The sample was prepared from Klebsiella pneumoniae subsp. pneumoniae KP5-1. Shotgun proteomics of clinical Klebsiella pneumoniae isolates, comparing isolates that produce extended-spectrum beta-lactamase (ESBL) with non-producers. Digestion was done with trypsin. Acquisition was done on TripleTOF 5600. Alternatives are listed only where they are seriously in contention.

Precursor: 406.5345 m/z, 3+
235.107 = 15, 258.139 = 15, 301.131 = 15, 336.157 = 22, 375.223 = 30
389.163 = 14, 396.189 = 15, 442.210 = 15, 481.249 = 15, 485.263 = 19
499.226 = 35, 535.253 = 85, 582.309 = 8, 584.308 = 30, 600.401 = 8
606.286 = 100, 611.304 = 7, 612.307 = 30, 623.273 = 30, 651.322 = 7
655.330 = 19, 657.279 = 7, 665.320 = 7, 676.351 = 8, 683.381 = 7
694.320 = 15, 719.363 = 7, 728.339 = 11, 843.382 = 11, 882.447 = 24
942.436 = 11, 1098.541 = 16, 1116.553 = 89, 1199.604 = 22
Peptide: TPHYLAC(+57.02)VEK
Confidence: 99%
Modifications: carbamidomethylation on C7
Elemental formula: C54H84N14O16S
Calculated mass: 1216.5910 Da
Intensity explained: 68%
Bond coverage: 7 of 9
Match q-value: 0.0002
Precursor neutral mass: 1216.582 Da
Stretches of unproven order: P2-H3, E9-K10
Peaks accounted for: y2-H2O 258.139; int. HY 301.131; b3 336.157; y3 375.223; b4 499.226; y4 535.253; a5 584.308; y5 606.286; b5 612.307; b6-H2O 665.320; y6 719.363; b7 843.382; y7 882.447; b8 942.436; y9-H2O 1098.541; y9 1116.553